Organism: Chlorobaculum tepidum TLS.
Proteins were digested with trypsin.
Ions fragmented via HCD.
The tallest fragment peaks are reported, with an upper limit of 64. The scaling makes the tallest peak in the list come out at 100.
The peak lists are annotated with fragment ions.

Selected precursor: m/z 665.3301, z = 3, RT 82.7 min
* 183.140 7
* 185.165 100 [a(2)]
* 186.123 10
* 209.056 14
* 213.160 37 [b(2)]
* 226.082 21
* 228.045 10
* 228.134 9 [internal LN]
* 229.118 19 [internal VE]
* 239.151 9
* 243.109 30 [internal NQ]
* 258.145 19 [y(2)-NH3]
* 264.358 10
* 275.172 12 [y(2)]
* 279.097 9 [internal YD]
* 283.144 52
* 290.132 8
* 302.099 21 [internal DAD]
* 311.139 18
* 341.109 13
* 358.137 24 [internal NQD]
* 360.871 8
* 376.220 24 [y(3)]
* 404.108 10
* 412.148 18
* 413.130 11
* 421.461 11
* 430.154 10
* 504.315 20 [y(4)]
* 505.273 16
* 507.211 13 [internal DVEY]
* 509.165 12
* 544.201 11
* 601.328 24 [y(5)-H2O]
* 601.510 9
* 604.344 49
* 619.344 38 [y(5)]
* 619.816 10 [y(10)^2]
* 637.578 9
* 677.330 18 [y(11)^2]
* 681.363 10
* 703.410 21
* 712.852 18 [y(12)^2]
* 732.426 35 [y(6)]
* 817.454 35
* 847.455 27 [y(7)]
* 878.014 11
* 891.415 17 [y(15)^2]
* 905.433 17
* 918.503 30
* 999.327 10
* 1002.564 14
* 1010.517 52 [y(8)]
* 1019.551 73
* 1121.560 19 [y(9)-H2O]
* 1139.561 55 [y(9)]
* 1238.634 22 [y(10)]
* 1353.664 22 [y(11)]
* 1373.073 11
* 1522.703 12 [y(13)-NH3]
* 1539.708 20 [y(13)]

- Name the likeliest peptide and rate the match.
  VLNQDADVEYDLDKTQK
Estimated confidence: 0.99

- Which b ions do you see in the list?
  b2.

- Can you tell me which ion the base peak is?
  The peak at m/z 185.165 is assigned to a(2), which represents the first 2 residues (VL), charge 1+, minus CO.

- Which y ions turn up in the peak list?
  y2, y3, y4, y5, y6, y7, y8, y9, y10, y11, y12, y13 and y15.